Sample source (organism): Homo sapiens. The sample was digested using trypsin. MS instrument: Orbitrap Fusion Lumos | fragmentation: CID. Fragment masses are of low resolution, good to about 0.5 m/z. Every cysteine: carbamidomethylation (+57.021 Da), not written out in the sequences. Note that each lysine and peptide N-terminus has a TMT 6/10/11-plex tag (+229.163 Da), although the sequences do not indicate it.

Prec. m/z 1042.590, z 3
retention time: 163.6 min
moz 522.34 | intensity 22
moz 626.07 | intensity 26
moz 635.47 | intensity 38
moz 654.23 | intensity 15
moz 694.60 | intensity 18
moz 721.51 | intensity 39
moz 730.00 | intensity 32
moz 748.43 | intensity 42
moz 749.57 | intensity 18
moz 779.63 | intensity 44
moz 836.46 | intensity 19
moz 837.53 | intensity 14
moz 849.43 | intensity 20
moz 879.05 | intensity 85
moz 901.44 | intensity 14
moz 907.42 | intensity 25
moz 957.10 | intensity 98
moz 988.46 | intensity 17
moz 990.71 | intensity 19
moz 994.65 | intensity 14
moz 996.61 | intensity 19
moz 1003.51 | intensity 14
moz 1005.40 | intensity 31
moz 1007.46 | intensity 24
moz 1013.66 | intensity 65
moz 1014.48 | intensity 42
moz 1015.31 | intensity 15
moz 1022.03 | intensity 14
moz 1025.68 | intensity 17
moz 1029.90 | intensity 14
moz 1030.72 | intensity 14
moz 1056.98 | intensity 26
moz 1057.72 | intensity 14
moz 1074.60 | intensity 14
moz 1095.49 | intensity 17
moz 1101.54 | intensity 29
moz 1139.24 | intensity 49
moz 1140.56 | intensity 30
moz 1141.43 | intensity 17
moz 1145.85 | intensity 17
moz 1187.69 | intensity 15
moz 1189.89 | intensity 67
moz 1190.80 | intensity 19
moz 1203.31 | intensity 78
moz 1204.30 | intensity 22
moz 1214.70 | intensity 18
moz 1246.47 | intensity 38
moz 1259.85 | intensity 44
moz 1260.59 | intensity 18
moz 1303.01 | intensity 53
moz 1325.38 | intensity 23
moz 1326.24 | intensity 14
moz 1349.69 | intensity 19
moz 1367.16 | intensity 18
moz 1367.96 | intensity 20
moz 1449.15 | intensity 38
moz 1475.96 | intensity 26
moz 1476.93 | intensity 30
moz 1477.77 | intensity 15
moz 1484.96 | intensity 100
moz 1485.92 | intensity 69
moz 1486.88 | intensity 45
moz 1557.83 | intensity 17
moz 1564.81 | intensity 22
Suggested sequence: YELLTSANEVIVEEIKDLMTK
Assignment confidence: secure, 99%
Other possibilities: nothing close
Mods: only the fixed ones
Theoretical neutral mass: 3124.7550 Da
From protein: General transcription factor IIH subunit 3 (GTF2H3, Q13889)
Order taken from the database: Y1-E2, S6-A7, E9-V10, I11-V12, I15-K16, T20-K21
Assignments: 522.34 b2, 626.07 b9++ or y12+++, 635.47 b3, 654.23 y7++, 721.51 y4, 748.43 b4, 749.57 b4 13C, 836.46 y5, 849.43 b5, 1003.51 y13++, 1007.46 b7, 1139.24 y16++, 1145.85 b16++, 1189.89 y17++, 1203.31 b17++, 1246.47 y18++, 1259.85 b18++, 1303.01 y19++, 1325.38 b19++, 1349.69 b10, 1564.81 y9